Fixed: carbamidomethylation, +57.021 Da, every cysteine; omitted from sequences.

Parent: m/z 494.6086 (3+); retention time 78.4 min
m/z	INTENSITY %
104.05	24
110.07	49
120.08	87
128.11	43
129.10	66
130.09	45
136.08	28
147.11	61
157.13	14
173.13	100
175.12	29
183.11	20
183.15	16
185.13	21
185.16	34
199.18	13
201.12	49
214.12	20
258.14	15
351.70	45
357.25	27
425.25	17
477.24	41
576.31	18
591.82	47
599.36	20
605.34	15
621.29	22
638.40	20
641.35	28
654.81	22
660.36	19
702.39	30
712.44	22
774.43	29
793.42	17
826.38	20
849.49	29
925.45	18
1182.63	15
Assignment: VTVGFEHLNQPIK (very strong, 99%)
PTMs: none
Molecular formula: C68H108N18O19
Calculated mass: 1480.8038 Da
Precursor error: +0.1 ppm
Matched intensity: 54%
Cleavages seen: 6 of 12
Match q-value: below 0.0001
Observed mass: 1480.804 Da
Residues whose order the peaks leave open: V1-T2, G4-E6, L8-Q10, P11-I12
Assignments:
a2	173.13
imm(F)	120.08
y1-H2O	129.10
y1	147.11
imm(H)	110.07
b2	201.12
y10++	591.82
y1-NH3	130.09
y7	849.49
y11++	641.35
y3	357.25
y6	712.44
b2-H2O	183.11
y7++	425.25
int(TVG)	258.14
y10	1182.63

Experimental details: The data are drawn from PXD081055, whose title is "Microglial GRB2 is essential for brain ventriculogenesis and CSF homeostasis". Organism(s): Mus musculus. Recorded for this sample: material: whole brain; genotype: microglia-specific Grb2 knockout (Cx3cr1-Cre Grb2 fl/fl); health: hydrocephalus. The digestion used trypsin. Spectra were recorded on Q Exactive Plus using HCD fragmentation.